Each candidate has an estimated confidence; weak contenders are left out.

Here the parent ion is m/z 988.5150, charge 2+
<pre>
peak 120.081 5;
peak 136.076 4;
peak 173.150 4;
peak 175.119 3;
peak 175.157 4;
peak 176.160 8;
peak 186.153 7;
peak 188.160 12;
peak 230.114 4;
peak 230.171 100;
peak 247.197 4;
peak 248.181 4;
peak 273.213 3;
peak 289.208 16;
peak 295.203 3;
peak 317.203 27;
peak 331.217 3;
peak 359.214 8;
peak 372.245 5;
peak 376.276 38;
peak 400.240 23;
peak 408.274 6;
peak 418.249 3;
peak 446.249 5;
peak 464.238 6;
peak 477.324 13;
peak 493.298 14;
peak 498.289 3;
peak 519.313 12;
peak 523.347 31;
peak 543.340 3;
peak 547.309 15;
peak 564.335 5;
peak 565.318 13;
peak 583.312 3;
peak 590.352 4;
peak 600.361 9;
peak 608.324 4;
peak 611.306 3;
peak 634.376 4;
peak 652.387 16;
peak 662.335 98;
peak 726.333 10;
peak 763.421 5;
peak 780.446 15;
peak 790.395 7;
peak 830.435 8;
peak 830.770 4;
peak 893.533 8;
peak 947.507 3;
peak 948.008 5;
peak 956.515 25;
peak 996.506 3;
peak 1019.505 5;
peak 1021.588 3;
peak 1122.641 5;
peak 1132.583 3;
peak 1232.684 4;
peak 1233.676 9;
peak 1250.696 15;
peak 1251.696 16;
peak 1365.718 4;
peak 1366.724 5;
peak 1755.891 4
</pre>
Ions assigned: 376.276: y1 +K(+229.16) | 523.347: y2 +F | 652.387: y3 +E | 780.446: y4 +Q | 893.533: y5 +I | 1021.588: y6 +Q | 1122.641: y7 +T | 1250.696: y8 +Q | 1365.718: y9 +D | 317.203: b1 +(+229.16)-S | 464.238: b2 +M(+15.99) | 611.306: b3 +F | 726.333: b4 +D | 634.376: y3-H2O | 763.421: y4-NH3 | 1232.684: y8-H2O | 1233.676: y8-NH3 | 400.240: b2-CH4SO | 547.309: b3-CH4SO | 662.335: b4-CH4SO | 790.395: b5-CH4SO | 1019.505: b7-CH4SO | 1132.583: b8-CH4SO | 289.208: a1 | 583.312: a3 | 956.515: parent-CH4SO++ | 120.081: imm(F) | 230.171: whole tag | 1251.696: y8 iso1 | 1366.724: y9 iso1
Top hit: (+229.16)-SM(+15.99)FDQTQIQEFK(+229.16) (99%)
Mods: a TMT 6/10/11-plex tag on the N-terminus, oxidation on M2 and a TMT 6/10/11-plex tag on K12
Elemental formula: C82[13C]8H140N18[15N]2O27S
Calculated mass: 1975.0127 Da
Mass error: +1.4 ppm
Bond coverage: 11 of 11
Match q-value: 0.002
Species: Mus musculus

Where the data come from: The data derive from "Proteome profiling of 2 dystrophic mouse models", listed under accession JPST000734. The analysed material came from Mus musculus. The sample: strain: C57BL/6 background; material: tibialis anterior muscle; health: mixed: healthy and Duchenne muscular dystrophy models; multiplexed genotypes: wild type, mdx, mdx52 (3 mice each); fraction: IEF fraction 27. The enzyme used for digestion was trypsin. Measured on Q Exactive (HCD).